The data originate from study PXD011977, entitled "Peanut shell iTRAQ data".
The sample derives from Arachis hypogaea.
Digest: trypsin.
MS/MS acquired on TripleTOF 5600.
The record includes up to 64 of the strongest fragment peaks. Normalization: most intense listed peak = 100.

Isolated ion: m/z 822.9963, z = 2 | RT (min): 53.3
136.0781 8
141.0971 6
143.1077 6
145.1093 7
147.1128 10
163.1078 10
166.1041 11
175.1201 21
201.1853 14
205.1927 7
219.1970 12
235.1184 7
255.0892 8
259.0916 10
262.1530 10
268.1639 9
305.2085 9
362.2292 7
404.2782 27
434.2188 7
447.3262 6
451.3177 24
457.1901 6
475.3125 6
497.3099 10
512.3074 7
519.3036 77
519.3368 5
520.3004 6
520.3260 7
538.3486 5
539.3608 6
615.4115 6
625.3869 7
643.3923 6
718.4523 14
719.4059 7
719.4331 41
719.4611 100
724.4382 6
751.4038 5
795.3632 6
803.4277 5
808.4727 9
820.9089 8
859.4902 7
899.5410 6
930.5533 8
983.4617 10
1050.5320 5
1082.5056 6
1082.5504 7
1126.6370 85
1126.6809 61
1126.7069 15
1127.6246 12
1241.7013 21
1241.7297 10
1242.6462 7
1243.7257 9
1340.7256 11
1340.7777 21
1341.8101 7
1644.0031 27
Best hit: (itraq8)-VDPVAIMLVIDR
Match probability: 0.99
Mods: an iTRAQ 8-plex tag on the N-terminus | Calculated mass: 1643.9587 Da | Bond coverage: 6 of 11 | From protein: NAD(+) diphosphatase (Ahy_B10g100660, A0A444WXE9) | Taxon: Arachis hypogaea | Order not shown by the fragments: P3-V4, M7-D11
Peak labels:
| m/z | ion |
|---|---|
| 175.1201 | y1 |
| 268.1639 | int PVA |
| 404.2782 | b1 |
| 519.3036 | b2 |
| 859.4902 | y7 |
| 899.5410 | b6 |
| 930.5533 | y8 |
| 1126.6809 | y10 |
| 1241.7013 | y11 |